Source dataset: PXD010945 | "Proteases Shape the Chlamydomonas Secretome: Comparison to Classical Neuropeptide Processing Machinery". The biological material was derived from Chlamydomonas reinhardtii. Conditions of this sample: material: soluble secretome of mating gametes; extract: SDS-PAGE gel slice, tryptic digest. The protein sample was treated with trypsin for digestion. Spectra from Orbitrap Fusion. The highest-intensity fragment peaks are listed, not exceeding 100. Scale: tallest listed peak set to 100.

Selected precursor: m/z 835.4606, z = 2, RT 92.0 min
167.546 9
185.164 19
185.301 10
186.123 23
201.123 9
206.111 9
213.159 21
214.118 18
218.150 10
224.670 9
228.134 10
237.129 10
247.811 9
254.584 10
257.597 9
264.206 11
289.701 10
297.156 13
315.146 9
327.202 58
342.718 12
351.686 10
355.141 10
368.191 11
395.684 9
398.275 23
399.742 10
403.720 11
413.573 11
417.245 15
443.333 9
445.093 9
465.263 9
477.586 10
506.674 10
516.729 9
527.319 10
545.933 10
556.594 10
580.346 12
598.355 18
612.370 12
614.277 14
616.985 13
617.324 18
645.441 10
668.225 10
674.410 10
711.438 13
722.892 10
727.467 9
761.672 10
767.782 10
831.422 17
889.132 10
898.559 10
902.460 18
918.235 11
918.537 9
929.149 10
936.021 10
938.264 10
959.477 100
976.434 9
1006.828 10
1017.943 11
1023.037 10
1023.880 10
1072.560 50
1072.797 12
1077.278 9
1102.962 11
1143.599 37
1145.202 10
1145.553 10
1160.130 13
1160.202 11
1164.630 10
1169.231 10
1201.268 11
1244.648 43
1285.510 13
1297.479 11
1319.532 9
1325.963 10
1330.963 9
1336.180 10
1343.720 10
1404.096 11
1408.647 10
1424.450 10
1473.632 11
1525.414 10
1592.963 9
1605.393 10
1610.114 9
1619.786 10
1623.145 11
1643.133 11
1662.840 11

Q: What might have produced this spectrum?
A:
1) VLNVTALGADVAEAQAK [almost certain]

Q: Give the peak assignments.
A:
* 185.164 = a2+
* 201.123 = y2-NH3+
* 213.159 = b2+
* 218.150 = y2+
* 327.202 = b3+
* 417.245 = y4+
* 527.319 = b5+
* 580.346 = b6-H2O+
* 598.355 = b6+
* 617.324 = y6+
* 711.438 = b7+
* 831.422 = y8+
* 902.460 = y9+
* 959.477 = y10+
* 1072.560 = y11+
* 1143.599 = y12+
* 1244.648 = y13+
* 1343.720 = y14+

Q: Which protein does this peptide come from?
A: phosphoribosylamine--glycine ligase (CHLRE_18g749497v5, A0A2K3CNK2), residues 413 to 429; number of other genes with the same peptide: 1.

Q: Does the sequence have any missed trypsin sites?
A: No missed cleavages.